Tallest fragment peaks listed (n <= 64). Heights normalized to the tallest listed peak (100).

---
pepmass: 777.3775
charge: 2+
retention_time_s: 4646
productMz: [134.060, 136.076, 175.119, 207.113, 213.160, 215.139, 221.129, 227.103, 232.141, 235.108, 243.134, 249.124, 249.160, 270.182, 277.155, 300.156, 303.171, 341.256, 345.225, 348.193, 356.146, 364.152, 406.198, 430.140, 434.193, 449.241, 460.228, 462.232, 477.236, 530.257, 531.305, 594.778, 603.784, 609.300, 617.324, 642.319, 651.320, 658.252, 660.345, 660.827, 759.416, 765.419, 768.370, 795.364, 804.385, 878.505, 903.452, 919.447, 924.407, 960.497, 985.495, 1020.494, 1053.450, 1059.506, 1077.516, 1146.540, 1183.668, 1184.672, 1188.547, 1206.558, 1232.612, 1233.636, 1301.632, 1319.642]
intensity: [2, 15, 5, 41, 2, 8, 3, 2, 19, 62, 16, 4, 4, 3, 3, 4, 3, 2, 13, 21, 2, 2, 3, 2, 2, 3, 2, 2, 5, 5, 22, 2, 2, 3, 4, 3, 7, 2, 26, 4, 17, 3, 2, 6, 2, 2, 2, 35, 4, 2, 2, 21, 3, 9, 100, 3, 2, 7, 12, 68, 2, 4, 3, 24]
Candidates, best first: {"AYLEGTC[+57.0215]VEWLGR": 0.99}
Monoisotopic mass: 1552.7344 Da
Explained intensity: 87%
Bonds covered: 11 of 12
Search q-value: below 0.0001
Precursor neutral mass: 1552.740 Da
Residues the ladder does not order: A1-Y2
Interpreted peaks:
136.08: Y immonium
175.12: y(1)
207.11: a(2)
215.14: int. LE-CO
232.14: y(2)
235.11: b(2)
243.13: int. LE
249.16: int. YL-CO
277.16: int. YL
300.16: int. LEG
345.23: y(3)
348.19: b(3)
406.20: int. YLE
449.24: a(4)
460.23: y(7)^2
477.24: b(4)
530.26: y(9)-H2O^2
531.31: y(4)
594.78: y(10)-H2O^2
603.78: y(10)^2
651.32: y(11)-H2O^2
660.35: y(5)
759.42: y(6)
768.37: parent-H2O^2
919.45: y(7)
1020.49: y(8)
1059.51: y(9)-H2O
1077.52: y(9)
1188.55: y(10)-H2O
1206.56: y(10)
1301.63: y(11)-H2O
1319.64: y(11)
Likely co-fragmented peptide: AFVHWYVGEGMEEGEFSEAR/3 at m/z 777.35, with y(4) 462.23, y(5) 609.30, y(7) 795.36, b(6) 804.39, b(7) 903.45, y(8) 924.41, y(9) 1053.45, b(10) 1146.54

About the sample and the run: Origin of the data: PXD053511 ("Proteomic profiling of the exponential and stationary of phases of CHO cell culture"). The sample is from Cricetulus griseus. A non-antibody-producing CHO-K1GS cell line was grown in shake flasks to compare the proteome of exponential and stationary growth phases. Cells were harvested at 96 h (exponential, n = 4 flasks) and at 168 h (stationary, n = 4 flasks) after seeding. The sample: strain: CHO-K1GS (non-antibody producing); material: cell pellet; medium: CD FortiCHO with 4 mM L-glutamine; treatment: cycloheximide before harvest; dose: 100 µg/ml for 5 min; time: 96 h (exponential phase). Proteolysis was carried out with trypsin. Mass spectrometer Orbitrap Eclipse, fragmentation HCD.